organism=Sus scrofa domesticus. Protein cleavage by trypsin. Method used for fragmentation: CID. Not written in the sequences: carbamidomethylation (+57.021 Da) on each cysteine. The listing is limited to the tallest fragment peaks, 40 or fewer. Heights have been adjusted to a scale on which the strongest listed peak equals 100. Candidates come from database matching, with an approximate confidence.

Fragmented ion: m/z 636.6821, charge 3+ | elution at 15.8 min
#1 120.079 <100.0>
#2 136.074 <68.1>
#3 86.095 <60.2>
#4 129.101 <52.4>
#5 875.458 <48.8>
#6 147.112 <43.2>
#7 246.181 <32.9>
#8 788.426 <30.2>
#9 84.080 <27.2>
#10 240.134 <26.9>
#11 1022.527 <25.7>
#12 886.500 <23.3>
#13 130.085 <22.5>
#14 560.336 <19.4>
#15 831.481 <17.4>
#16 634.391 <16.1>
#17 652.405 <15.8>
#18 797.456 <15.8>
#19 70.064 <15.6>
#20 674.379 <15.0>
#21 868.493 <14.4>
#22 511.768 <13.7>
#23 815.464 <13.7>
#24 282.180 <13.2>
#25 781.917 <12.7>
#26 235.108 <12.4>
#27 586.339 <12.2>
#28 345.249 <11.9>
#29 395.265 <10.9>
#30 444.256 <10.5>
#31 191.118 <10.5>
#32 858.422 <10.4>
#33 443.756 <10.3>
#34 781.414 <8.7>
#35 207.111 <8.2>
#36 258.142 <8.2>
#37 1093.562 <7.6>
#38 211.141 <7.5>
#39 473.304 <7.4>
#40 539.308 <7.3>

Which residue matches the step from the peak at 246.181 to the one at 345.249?
Subtraction gives 99.068, which matches the residue mass of valine (V) (99.068).

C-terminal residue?
K (lysine).

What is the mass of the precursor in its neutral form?
Evaluating 3 × (m/z − 1.00728) gives 1907.024 Da.

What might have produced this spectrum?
{"EKPLALYAFSNNSQVVK": "99%"}

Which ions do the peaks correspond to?
120.079  imm F
136.074  imm Y
86.095  imm L/I
129.101  y1-H2O
875.458  y8
147.112  y1
246.181  y2
788.426  y7
84.080  imm K-NH3
240.134  b2-H2O
1022.527  y9
886.500  b8
130.085  y1-NH3
560.336  y5
634.391  b6-H2O
652.405  b6
797.456  b7-H2O
70.064  imm P
674.379  y6
868.493  b8-H2O
511.768  y9++
815.464  b7
282.180  internal PLA
235.108  internal YA
345.249  y3
395.265  internal PLAL
444.256  b8++ isotope
858.422  y8-NH3
443.756  b8++
207.111  internal YA-CO
258.142  b2
1093.562  y10
473.304  y4

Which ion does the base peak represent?
At m/z 120.079 the ion is imm F, which denotes the immonium ion of phenylalanine.

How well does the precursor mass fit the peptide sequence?
By calculation the m/z is 636.6790, which means an error of +4.8 ppm.

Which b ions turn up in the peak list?
b2, b6, b7 and b8.

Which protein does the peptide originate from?
Aldehyde dehydrogenase (A0A480J2W5), residues 359 to 375; it is shared, with other genes numbering 11.